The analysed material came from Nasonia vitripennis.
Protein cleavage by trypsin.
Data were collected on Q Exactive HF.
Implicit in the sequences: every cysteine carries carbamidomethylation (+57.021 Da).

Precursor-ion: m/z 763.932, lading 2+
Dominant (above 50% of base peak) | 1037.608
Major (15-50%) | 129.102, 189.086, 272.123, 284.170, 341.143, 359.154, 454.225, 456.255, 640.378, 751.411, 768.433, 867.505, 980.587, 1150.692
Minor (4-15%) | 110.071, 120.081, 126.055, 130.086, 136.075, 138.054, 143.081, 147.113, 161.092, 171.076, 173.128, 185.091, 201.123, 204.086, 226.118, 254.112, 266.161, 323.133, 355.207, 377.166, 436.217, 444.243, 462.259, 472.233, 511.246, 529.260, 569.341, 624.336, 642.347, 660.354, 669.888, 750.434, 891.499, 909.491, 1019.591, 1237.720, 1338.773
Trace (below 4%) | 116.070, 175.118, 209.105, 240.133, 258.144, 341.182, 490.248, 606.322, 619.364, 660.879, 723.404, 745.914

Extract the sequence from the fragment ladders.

The neutral mass of the precursor (m/z 763.932, 2+) is 1525.849 Da.

Series: y; read from: C-terminus; start: water plus a proton (19.018):
y1 147.113: +128.095 = K
y2 284.170: +137.057 = H
y3 355.207: +71.037 = A
y4 456.255: +101.048 = T
y5 569.341: +113.086 = L/I
y6 640.378: +71.037 = A
y7 768.433: +128.055 = Q
y8 867.505: +99.072 = V
y9 980.587: +113.082 = L/I
y10 1037.608: +57.021 = G
y11 1150.692: +113.084 = L/I
y12 1237.720: +87.028 = S
y13 1338.773: +101.053 = T
Remaining mass between the last y ion and MH+: 188.08 = a gap that may be S + T (this step gives no order)

In the b series, reading runs from the N-terminus and begins at a proton (1.007):
b2 189.086: +188.079 = a gap that may be G + M, or S + T (this step gives no order)
b4 377.166: +188.080 = a gap that may be G + M, or S + T (this step gives no order)
b5 490.248: +113.082 = L/I
b7 660.354: +170.106 = a gap that may be A + V, or G + L/I (this step gives no order)

Putting the steps together: <gap 188.079>TSLGLVQALTAHK. This is not a full sequence. L is written for L/I.

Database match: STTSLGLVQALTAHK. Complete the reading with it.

ST weighs 188.080, for the gap of 188.079.
Calculated mass 1525.846 Da; observed 1525.849 Da.

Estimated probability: 99%
Fragment matches:
- 147.113: y1
- 284.170: y2
- 355.207: y3
- 456.255: y4
- 569.341: y5
- 640.378: y6
- 768.433: y7
- 867.505: y8
- 980.587: y9
- 1037.608: y10
- 1150.692: y11
- 1237.720: y12
- 619.364: y12^2
- 1338.773: y13
- 669.888: y13^2
- 189.086: b2
- 377.166: b4
- 490.248: b5
- 660.354: b7
- 129.102: y1-18
- 130.086: y1-17
- 266.161: y2-18
- 751.411: y7-17
- 1019.591: y10-18
- 660.879: y13-18^2
- 171.076: b2-18
- 272.123: b3-18
- 359.154: b4-18
- 472.233: b5-18
- 529.260: b6-18
- 642.347: b7-18
- 161.092: a2
- 173.128: int SL-28
- 201.123: int SL
- 209.105: int AH
- 240.133: int SLG-18
- 258.144: int SLG
- 110.071: immonium H